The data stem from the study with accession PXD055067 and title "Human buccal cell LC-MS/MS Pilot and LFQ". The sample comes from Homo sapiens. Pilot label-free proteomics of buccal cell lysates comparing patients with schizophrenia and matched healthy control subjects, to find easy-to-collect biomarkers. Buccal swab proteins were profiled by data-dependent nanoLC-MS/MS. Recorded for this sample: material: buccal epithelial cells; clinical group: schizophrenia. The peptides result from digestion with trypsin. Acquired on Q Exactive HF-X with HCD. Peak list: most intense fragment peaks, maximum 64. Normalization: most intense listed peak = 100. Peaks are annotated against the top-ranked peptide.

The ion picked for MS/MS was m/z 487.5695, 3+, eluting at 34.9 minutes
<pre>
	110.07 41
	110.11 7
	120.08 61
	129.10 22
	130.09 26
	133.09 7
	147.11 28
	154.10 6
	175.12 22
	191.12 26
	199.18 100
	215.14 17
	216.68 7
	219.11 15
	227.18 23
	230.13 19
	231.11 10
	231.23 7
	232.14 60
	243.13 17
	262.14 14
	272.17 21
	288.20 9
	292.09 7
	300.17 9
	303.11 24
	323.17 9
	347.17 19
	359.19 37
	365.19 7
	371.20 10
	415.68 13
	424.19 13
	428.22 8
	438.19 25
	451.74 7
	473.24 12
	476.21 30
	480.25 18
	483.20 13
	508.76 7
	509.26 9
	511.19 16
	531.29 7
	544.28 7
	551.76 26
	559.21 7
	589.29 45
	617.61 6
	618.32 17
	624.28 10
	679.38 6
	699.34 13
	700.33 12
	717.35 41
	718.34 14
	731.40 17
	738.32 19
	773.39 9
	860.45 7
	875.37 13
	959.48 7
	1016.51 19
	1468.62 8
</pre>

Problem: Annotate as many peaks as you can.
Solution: y1+ at 147.11, y2+ at 262.14, y3+ at 359.19, y4+ at 473.24, y9++ at 544.28, b4+ at 511.19, b5+ at 624.28, b6+ at 738.32, b7+ at 875.37, b7++ at 438.19, b9++ at 551.76, y1-H2O+ at 129.10, y1-NH3+ at 130.09, a2+ at 231.11, a4+ at 483.20, int. HLN at 365.19, immonium H at 110.07, immonium F at 120.08

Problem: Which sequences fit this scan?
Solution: (pyro)-QFDHLNHLNPDK
Chance of being right: 0.99

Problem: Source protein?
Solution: Nucleobindin-2 (NUCB2, P80303), residues 138 to 149.